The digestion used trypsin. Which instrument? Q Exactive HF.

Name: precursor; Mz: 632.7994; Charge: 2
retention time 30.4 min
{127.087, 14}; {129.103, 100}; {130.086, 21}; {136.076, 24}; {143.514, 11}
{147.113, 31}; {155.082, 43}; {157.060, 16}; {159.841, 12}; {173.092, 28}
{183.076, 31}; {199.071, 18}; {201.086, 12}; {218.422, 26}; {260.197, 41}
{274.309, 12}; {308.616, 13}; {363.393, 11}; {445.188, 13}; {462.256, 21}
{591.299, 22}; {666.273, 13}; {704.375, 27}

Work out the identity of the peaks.
147.113 y1 +K, 260.197 y2 +I, 462.256 y4 +SD, 591.299 y5 +E, 704.375 y6 +L, 201.086 b2 +EA, 129.103 y1-H2O, 130.086 y1-NH3, 183.076 b2-H2O, 173.092 a2

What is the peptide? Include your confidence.
EAGSSELESDIK, probability 99%

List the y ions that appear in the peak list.
y1, y2, y4, y5 and y6.

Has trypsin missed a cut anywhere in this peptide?
It has none.

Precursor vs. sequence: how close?
That is an error of +1.0 ppm, since the calculated m/z is 632.7988.

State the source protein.
Uncharacterized protein (ALT_2511, A0AAN4PEH9, Aspergillus lentulus), residues 71 to 82 (not unique: other genes encoding it, 1).